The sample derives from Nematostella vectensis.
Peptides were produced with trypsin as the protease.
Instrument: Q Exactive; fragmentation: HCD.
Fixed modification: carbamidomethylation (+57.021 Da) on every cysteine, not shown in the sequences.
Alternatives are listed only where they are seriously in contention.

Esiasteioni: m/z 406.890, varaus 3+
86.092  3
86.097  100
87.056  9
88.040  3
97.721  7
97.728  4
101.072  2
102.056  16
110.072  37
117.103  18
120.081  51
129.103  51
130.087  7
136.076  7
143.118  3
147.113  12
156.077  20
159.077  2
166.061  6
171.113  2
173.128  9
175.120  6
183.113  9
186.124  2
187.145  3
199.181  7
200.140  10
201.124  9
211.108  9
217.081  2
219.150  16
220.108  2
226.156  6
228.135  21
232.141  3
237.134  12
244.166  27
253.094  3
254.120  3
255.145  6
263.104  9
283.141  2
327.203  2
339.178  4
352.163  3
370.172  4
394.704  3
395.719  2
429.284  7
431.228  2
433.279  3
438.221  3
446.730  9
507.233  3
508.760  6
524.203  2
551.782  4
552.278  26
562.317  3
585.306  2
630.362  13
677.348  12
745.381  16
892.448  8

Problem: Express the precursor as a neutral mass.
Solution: 1217.648 Da, found by subtracting 1.00728 from the m/z and multiplying the difference by 3.

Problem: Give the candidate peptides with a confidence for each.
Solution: VQVFDSNGKPK
Probability: 99%
Close rivals: none found

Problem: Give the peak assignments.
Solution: immonium N (87.06), immonium D (88.04), immonium Q (101.07), immonium F (120.08), y1-H2O (129.10), y1-NH3 (130.09), y1 (147.11), a2 (200.14), b2-NH3 (211.11), y2-H2O (226.16), b2 (228.14), y2 (244.17), b3 (327.20), y4 (429.28), y8-NH3^2+ (438.22), y8^2+ (446.73), y10-NH3^2+ (551.78), y6 (630.36), y7 (745.38), y8 (892.45)

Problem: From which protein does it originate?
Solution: Orn/DAP/Arg decarboxylase 2 N-terminal domain-containing protein (NEMVEDRAFT_v1g237274, A7SHW6), residues 343 to 353.

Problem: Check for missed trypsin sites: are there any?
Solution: No missed cleavages.